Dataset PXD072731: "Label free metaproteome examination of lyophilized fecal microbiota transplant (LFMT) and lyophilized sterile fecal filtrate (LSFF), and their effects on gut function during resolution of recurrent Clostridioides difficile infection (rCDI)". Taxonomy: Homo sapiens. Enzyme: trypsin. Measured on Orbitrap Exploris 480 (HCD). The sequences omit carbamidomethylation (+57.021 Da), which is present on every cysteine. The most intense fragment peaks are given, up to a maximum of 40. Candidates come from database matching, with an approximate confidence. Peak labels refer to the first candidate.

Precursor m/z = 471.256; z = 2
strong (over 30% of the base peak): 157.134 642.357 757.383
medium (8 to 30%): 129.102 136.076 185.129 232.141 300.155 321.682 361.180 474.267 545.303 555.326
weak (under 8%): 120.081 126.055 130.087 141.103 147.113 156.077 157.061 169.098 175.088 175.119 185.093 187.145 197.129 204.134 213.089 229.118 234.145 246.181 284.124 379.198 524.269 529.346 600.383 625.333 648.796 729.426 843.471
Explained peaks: 141.10 [PA-CO internal], 157.13 [a2], 169.10 [PA internal], 175.12 [y1], 185.09 [DP-CO internal], 185.13 [b2], 213.09 [DP internal], 229.12 [ID internal], 232.14 [y2], 284.12 [DPA internal], 300.16 [b3], 321.68 [y6++], 361.18 [y3], 379.20 [y7++], 474.27 [y4], 545.30 [y5], 625.33 [y6-NH3], 642.36 [y6], 757.38 [y7]
Peptide: AIDPALEGR (prob. 0.99)
Mods: none; Elemental formula: C40H68N12O14; Explained intensity: 78%; Protein match: Cadherin-related family member 2 (CDHR2, Q9BYE9); Protein positions: 652-660; Organism: Homo sapiens; Precursor neutral mass: 940.497 Da; Termini: one end was not made by the enzyme; Stretches of unproven order: A1-I2